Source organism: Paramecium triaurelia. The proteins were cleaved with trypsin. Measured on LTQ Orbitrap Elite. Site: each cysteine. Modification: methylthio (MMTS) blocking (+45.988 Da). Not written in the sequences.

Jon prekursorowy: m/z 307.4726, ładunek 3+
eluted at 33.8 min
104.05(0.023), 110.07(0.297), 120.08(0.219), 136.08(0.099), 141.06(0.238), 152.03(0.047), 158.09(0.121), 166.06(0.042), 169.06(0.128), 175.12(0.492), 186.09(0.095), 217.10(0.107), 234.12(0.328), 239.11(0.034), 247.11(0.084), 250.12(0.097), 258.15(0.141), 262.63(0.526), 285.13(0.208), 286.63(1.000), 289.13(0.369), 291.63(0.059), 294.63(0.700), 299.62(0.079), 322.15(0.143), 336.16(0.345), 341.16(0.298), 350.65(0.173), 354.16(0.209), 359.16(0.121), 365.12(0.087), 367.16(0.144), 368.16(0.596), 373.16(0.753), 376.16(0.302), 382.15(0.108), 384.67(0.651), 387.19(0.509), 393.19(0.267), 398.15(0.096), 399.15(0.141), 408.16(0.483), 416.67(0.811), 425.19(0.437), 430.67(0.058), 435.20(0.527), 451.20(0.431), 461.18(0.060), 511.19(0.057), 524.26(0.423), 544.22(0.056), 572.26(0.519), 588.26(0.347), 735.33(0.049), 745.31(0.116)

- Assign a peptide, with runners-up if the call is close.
  ANFHEM(ox)R - 99%

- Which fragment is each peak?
  322.15 is y2; 451.20 is y3; 588.26 is y4; 294.63 is y4^2; 735.33 is y5; 368.16 is y5^2; 425.19 is y6^2; 186.09 is b2; 258.15 is y2-CH4SO; 217.10 is y3-H2O^2; 524.26 is y4-CH4SO; 262.63 is y4-CH4SO^2; 336.16 is y5-CH4SO^2; 359.16 is y5-H2O^2; 393.19 is y6-CH4SO^2; 416.67 is y6-NH3^2; 158.09 is a2; 104.05 is immonium M; 110.07 is immonium H; 120.08 is immonium F

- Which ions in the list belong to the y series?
  y2, y3, y4, y5 and y6.

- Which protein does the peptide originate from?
  Uncharacterized protein (POCTA_138.1.T0710179, A0A8S1VPL6, Paramecium octaurelia), residues 9 to 15; the same sequence is also encoded elsewhere (other genes: 3).